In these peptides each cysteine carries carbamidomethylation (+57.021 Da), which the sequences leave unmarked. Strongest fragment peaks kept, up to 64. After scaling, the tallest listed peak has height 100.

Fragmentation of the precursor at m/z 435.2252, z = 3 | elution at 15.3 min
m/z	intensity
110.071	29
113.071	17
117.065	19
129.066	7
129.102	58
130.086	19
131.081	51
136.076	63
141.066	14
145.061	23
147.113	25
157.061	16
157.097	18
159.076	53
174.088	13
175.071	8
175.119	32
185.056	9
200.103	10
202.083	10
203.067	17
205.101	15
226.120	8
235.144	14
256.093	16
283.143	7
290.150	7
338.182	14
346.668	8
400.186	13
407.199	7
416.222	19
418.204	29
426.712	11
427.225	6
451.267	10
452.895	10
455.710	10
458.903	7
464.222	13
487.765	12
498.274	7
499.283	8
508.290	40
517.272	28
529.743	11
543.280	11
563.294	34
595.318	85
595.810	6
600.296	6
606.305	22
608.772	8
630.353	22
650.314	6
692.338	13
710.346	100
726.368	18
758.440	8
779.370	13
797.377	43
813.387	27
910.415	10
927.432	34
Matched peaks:
- 174.088: a2
- 175.119: y1
- 185.056: b2-NH3
- 202.083: b2
- 418.204: y3
- 487.765: y8++
- 517.272: y4
- 543.280: y9-NH3++
- 595.318: y10++
- 630.353: y5
- 758.440: y6
Possible sequences:
1) NSQTDKLVNER (firm, 99%)
Mods: none
Formula: C52H90N18O21
Monoisotopic mass: 1302.6528 Da
Error: +0.7 ppm
Residues whose order the peaks leave open: T4-D5, N9-E10

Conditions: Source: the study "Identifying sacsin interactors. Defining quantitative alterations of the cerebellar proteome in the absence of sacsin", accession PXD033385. Species in the dataset: Homo sapiens and Mus musculus. Experimental condition: strain: C57BL/6; material: cerebellum; genotype: Sacs knockout; extract: whole tissue lysate (8 M urea); method: Orbitrap Exploris 480. The sample was digested using trypsin. Fragmentation used: HCD.